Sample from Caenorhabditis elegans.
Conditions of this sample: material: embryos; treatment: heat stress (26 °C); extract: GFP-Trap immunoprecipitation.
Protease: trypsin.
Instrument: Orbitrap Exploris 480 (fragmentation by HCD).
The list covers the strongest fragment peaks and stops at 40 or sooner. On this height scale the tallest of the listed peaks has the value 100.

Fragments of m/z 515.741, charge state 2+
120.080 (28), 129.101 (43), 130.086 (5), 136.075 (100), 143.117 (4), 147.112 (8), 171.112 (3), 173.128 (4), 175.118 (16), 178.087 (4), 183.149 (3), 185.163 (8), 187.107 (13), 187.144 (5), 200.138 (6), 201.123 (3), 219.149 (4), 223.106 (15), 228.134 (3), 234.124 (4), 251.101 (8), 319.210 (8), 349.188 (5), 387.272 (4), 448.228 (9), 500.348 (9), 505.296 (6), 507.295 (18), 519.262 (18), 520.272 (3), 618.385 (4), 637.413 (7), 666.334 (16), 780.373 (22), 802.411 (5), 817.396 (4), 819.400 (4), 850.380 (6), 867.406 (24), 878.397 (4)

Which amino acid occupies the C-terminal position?
Arginine, symbol R.

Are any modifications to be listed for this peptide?
Modifications to report: none.

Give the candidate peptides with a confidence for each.
YSNFASWR
Probability: 99%

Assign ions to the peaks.
175.12 (y1), 448.23 (y3), 519.26 (y4), 666.33 (y5), 780.37 (y6), 867.41 (y7), 251.10 (b2), 850.38 (y7-NH3), 223.11 (a2), 120.08 (imm F), 136.08 (imm Y)

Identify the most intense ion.
The peak at m/z 136.075 is assigned to imm Y, which represents the immonium ion of tyrosine.